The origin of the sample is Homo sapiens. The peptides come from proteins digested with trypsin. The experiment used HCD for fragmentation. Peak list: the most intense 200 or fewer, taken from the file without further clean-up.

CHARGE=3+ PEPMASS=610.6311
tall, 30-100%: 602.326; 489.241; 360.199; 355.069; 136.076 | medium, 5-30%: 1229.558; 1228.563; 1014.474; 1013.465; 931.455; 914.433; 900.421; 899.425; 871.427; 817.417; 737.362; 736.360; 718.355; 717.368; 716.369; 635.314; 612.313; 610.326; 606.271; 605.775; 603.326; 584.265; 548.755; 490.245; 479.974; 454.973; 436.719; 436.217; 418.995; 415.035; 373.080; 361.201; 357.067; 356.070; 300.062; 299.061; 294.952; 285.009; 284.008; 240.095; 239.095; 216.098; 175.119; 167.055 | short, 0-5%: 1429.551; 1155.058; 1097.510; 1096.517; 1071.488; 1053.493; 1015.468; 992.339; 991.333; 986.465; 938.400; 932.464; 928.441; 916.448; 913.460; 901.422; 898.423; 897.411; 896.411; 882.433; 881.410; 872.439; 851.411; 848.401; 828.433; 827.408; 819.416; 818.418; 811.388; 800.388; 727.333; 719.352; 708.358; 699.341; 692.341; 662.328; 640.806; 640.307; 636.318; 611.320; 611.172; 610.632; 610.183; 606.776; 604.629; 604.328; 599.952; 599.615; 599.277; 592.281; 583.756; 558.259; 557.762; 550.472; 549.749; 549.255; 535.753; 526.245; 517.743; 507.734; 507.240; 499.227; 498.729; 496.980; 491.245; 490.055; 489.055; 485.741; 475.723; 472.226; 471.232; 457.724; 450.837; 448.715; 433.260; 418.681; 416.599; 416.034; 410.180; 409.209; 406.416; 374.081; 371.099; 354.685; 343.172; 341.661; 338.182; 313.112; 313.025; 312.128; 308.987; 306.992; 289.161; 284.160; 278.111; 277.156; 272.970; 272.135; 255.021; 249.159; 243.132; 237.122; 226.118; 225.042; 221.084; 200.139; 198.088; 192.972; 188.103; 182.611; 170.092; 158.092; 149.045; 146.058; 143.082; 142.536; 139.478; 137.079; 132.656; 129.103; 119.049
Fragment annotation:
mz,ion
136.08,Y immonium
137.08,Y immonium 13C
158.09,y(1)-NH3
175.12,y(1)
188.10,NT-CO internal
198.09,NT-H2O internal
216.10,NT internal
243.13,IE internal
249.16,a(2)
272.14,y(2)-NH3
277.16,b(2)
278.11,YN internal
289.16,y(2)
343.17,y(3)-NH3
360.20,y(3)
361.20,y(3) 13C
409.21,y(7)++
433.26,b(3)
457.72,y(8)-NH3++
471.23,y(4)-H2O
489.24,y(4)
490.25,y(4) 13C
491.25,y(4) 13C2
498.73,b(8)-NH3++
507.24,b(8)++
548.76,b(9)-H2O++
549.26,b(9)-H2O++ 13C
557.76,b(9)++
558.26,b(9)++ 13C
602.33,y(5)
603.33,y(5) 13C
604.33,y(5) 13C2
604.63,p-H2O+++
605.78,b(10)-H2O++
606.27,b(10)-NH3++
606.78,b(10)-NH3++ 13C
610.63,p+++
635.31,b(5)
636.32,b(5) 13C
662.33,b(11)-H2O++
699.34,y(6)-NH3
716.37,y(6)
717.37,y(6) 13C
718.36,b(6)-H2O
727.33,b(12)-NH3++
736.36,b(6)
737.36,b(6) 13C
800.39,y(7)-NH3
817.42,y(7)
818.42,y(7) 13C
819.42,y(7) 13C2
871.43,a(7)
881.41,b(7)-H2O
899.43,b(7)
900.42,b(7) 13C
901.42,b(7) 13C2
914.43,y(8)-NH3
931.46,y(8)
932.46,y(8) 13C
1013.47,b(8)
1014.47,b(8) 13C
1096.52,b(9)-H2O
1228.56,b(10)
1229.56,b(10) 13C
Sequences that fit:
1) YLRSDTYNTNIEANR (0.99)
Mods: none | Calculated mass: 1828.8704 Da | Precursor mass error: +0.6 ppm | Species: Homo sapiens | Order not shown by the fragments: Y1-L2, S4-D5